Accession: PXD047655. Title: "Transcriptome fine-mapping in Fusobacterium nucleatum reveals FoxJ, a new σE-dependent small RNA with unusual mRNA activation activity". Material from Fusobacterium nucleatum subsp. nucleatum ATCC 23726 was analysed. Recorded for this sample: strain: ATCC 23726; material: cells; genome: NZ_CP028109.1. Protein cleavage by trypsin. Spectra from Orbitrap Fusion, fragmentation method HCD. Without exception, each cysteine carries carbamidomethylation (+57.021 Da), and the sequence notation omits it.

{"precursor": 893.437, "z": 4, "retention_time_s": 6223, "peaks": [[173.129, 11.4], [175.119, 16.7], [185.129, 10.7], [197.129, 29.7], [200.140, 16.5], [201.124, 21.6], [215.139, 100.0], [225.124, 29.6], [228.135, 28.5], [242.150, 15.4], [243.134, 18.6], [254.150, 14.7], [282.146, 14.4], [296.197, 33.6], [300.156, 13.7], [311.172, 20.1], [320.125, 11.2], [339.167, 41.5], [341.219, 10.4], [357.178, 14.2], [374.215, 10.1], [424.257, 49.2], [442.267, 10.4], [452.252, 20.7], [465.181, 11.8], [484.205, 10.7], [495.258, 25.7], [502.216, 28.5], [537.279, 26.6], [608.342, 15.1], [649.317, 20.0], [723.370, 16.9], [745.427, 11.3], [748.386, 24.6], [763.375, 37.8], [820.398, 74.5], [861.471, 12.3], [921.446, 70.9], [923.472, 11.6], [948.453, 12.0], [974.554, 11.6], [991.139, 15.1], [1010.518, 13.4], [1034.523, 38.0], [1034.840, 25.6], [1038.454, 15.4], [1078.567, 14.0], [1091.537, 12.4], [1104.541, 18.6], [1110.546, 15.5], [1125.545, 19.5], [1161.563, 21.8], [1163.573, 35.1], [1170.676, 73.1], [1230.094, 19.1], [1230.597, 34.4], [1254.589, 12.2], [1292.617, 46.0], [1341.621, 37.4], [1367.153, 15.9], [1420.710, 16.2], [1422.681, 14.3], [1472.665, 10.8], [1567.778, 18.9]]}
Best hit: ELGGILQQCIHNGFGLHEFKEELTGPEYAQR
How sure: good
Elemental formula: C158H240N44O49S
Calculated monoisotopic mass: 3569.7362 Da
Bonds covered: 17 of 30
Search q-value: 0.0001
From protein: Pyridine nucleotide-disulfide oxidoreductase (HMPREF0397_0780, D5RC45)
Location: 39-69
Protein's organism: Fusobacterium nucleatum
Precursor neutral mass: 3569.719 Da
Order taken from the database: E1-L2, I5-I10, G15-K20, P26-E27, A29-Q30
Annotated peaks: y1+ (175.12) | a2+ (215.14) | b2-H2O+ (225.12) | internal-LGG (228.14) | internal-LQ (242.15) | b2+ (243.13) | b3-H2O+ (282.15) | b3+ (300.16) | b4-H2O+ (339.17) | internal-LGGI (341.22) | b4+ (357.18) | y3+ (374.22) | b5-H2O+ (452.25) | y4+ (537.28) | y6+ (763.38) | y7+ (820.40) | y8+ (921.45) | y9+ (1034.52) | y19++ (1104.54) | y20++ (1161.56) | y10+ (1163.57) | y21++ (1230.09) | y21++ isotope (1230.60) | y11+ (1292.62) | b13+ (1420.71) | b14+ (1567.78)